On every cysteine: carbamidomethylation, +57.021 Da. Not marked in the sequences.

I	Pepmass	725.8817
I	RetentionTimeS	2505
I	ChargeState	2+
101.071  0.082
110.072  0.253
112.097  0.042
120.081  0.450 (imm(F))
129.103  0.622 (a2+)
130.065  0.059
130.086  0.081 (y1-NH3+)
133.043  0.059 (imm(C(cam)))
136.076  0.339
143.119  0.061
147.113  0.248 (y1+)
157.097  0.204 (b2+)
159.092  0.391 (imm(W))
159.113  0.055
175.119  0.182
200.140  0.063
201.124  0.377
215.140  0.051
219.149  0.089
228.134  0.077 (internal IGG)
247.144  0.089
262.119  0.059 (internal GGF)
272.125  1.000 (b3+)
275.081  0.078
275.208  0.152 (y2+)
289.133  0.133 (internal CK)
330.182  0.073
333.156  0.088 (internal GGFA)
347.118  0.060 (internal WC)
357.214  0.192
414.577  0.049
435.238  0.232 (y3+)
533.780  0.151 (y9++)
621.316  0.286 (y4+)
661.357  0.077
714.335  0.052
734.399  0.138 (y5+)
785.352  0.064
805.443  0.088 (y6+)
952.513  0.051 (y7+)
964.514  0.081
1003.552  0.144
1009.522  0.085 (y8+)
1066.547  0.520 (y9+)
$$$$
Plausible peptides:
- VGDIGGFAIWCKK: secure
Monoisotopic mass: 1449.7439 Da
Error: +3.4 ppm
Explained intensity: 67%
Bonds covered: 11 of 12
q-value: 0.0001
Measured neutral mass: 1449.749 Da

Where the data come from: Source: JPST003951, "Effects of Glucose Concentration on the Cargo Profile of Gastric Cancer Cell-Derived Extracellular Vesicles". The sample under study is from Mus musculus. Conditions of this sample: strain: GAN-KP gastric cancer cells; material: extracellular vesicles from conditioned medium. For digestion, trypsin was used. Instrument | Q Exactive.